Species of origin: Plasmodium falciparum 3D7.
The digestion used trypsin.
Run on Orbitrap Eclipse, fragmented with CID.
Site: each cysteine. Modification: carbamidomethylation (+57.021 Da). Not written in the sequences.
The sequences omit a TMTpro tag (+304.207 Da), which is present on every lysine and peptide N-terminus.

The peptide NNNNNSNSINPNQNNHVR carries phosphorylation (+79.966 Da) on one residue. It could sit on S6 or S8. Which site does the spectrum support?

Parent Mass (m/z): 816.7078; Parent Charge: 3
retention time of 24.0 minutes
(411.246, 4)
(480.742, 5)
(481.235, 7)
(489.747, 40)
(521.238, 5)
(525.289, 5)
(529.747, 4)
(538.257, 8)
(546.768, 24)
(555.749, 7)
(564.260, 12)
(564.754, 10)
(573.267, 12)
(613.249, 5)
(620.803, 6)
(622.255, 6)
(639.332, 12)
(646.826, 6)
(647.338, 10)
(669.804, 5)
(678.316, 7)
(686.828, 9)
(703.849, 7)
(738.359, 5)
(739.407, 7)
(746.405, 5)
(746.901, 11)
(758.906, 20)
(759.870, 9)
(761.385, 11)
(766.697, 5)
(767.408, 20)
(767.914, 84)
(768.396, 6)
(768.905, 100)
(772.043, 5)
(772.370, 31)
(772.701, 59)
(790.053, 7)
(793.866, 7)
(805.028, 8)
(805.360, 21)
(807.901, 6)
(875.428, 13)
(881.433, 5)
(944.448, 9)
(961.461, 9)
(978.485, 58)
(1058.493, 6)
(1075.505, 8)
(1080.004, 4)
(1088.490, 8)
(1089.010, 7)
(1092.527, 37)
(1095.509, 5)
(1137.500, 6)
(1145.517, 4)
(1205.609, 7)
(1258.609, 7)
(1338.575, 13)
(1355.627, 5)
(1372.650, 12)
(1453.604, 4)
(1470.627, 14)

The site is S6, that is, NNNNNS(ph)NSINPNQNNHVR. With the modification on S6 there is a fit to y11^2 at 646.826 and y12^2 at 703.849; with it on S8 there is not.

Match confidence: near certain, 98%
Ion assignments: y3 411.25 | y8-17^2 481.24 | y8^2 489.75 | y4 525.29 | y9-17^2 538.26 | y9^2 546.77 | y5 639.33 | y11^2 646.83 | b3 647.34 | y12^2 703.85 | y13-98^2 738.36 | b4 761.39 | b5 875.43 | y7 881.43 | b6-98 944.45 | y8-17 961.46 | y8 978.49 | b7-98 1058.49 | y9-17 1075.51 | y9 1092.53 | b17^2 1137.50 | b8-98 1145.52 | y10 1205.61 | b9-98 1258.61 | b9-18 1338.58 | b10-98 1372.65 | b10-17 1453.60 | b10 1470.63